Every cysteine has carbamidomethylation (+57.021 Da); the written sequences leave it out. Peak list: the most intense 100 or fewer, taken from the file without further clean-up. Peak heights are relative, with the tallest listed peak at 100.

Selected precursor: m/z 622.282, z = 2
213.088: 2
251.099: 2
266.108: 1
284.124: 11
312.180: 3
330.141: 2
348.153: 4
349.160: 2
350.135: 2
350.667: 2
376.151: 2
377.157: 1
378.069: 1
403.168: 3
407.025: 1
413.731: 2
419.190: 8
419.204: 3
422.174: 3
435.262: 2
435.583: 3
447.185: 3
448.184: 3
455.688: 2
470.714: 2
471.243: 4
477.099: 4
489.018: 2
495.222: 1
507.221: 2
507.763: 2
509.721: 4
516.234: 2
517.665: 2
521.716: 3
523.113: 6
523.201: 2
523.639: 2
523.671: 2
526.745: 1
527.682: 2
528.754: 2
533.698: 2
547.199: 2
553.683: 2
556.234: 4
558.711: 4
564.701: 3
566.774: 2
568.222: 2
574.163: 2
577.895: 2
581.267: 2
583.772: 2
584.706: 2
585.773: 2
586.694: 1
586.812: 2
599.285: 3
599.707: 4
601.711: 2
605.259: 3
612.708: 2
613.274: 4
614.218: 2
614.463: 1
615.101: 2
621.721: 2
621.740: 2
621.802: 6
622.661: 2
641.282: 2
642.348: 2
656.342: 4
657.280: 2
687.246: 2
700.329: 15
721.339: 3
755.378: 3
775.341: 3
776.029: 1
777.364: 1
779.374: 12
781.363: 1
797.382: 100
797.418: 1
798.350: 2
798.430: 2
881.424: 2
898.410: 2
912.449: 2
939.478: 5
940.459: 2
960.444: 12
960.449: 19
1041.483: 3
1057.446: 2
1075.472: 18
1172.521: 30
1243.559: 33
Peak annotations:
312.180 y2
599.285 y5
700.329 y6
350.667 y6^2+
797.382 y7
960.449 y8
1075.472 y9
1172.521 y10
284.124 b3
447.185 b4
581.267 y5-H2O
779.374 y7-H2O
1057.446 y9-H2O
266.108 b3-H2O
419.190 a4
613.274 precursor-H2O^2+
1243.559 precursor
213.088 internal PD
Top hit: APDYPTEGTHR - very strong
Explained intensity: 57%
Bonds covered: 7 of 10
Organism: Bos taurus
Precursor neutral mass: 1242.549 Da

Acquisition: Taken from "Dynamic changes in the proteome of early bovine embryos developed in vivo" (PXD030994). The analysed material came from Bos taurus. The study follows proteome changes across preimplantation development of bovine embryos produced in vivo in superovulated, inseminated donor cows. Pools of embryos at successive stages (8-12 cell, morula, compact morula, blastocyst in these runs) were compared by label-free spectral counting, with pairwise comparisons between consecutive stages. Sample conditions: strain: Holstein (donor dams); material: pooled embryos; setting: developed in vivo; time: blastocyst. enzyme=trypsin. The peptides were measured on timsTOF Pro.